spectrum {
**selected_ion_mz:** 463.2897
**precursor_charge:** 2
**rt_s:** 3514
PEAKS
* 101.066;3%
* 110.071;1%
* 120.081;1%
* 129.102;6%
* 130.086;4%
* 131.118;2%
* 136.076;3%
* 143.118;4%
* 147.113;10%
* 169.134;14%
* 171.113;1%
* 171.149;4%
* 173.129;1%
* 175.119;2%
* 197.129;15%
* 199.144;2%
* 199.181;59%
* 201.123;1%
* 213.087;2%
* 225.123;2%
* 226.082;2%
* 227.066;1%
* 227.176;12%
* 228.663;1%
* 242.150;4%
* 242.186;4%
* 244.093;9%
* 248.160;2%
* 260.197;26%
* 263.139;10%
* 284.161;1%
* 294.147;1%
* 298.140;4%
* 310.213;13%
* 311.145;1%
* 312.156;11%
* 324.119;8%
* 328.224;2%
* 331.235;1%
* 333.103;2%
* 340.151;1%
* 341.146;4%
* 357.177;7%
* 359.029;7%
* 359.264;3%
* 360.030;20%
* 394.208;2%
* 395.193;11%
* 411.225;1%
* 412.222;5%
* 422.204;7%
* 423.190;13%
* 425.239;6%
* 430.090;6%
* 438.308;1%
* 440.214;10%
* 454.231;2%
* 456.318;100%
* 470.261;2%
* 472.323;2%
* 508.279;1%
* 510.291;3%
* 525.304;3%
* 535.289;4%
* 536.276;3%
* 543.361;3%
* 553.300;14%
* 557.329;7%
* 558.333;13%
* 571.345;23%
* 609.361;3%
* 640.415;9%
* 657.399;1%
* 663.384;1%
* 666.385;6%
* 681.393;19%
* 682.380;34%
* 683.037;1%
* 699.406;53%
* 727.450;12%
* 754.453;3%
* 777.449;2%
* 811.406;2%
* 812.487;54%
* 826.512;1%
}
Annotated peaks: y1 = 147.113, y2 = 260.197, y3 = 359.264, y4 = 456.318, y4(2+) = 228.663, y5 = 571.345, y6 = 699.406, y7 = 812.487, b2 = 227.176, b4 = 470.261, b6 = 666.385, y1-H2O = 129.102, y1-NH3 = 130.086, y2-H2O = 242.186, y4-H2O = 438.308, y6-H2O = 681.393, y6-NH3 = 682.380, a2 = 199.181, int PV-CO = 169.134, int PV = 197.129, int DP = 213.087, int LQ = 242.150, int QD = 244.093, int PVL = 310.213, int DPV = 312.156, int QDP = 341.146, int LQD = 357.177, int DPVL = 425.239, int QDPV = 440.214, int LQDP = 454.231
Best match: ILQDPVLK
Assignment confidence: 0.99
Modifications: none
Elemental formula: C43H76N10O12
Mass error: +0.5 ppm
Bond coverage: 7 of 7
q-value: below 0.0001
Precursor neutral mass: 924.565 Da
Order taken from the database: none

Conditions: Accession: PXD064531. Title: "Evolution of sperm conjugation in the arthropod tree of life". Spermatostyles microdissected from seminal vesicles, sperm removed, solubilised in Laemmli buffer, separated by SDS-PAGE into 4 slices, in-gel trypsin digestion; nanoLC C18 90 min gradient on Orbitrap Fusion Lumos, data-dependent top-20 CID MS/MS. The proteins had been digested by trypsin. Mass spectrometer used: Orbitrap Fusion Lumos.